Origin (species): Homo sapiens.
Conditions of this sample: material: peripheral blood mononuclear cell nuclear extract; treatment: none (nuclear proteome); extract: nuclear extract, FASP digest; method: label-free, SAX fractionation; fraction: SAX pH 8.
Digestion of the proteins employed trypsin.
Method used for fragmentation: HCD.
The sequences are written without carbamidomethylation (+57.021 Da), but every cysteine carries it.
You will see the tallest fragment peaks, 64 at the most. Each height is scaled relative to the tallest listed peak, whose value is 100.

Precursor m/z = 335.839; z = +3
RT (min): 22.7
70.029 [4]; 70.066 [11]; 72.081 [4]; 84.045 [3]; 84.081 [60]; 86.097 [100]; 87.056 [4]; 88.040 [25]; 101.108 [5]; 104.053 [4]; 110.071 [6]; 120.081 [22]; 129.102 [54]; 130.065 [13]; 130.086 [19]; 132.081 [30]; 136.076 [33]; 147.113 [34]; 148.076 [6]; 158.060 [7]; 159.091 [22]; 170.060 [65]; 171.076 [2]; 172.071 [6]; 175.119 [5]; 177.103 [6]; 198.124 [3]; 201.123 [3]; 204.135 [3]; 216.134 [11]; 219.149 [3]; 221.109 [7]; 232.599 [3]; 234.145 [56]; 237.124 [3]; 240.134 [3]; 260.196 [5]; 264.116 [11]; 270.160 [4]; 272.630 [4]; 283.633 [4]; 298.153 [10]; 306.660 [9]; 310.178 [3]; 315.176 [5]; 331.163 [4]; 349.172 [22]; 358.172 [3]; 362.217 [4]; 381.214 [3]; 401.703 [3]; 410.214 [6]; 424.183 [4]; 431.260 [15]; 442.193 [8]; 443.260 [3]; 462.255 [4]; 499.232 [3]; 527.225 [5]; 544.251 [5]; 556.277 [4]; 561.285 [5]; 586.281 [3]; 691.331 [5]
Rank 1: WKNDLDSK (almost certain)
Modifications: none
Share of listed intensity explained: 58%
Organism: Homo sapiens
Neutral mass: 1004.495 Da
Order not shown by the fragments: N3-D4
Peak identities:
84.08,imm K-NH3
86.10,imm L/I
87.06,imm N
88.04,imm D
101.11,imm K
129.10,y1-H2O
130.09,y1-NH3
147.11,y1
159.09,imm W
216.13,y2-H2O
234.15,y2
264.12,b4-NH3++
272.63,b4++
298.15,b2-NH3
331.16,y3-H2O
349.17,y3
358.17,int(KND)
401.70,y7-NH3++
410.21,y7++
462.26,y4
527.23,b4-NH3
544.25,b4
691.33,y6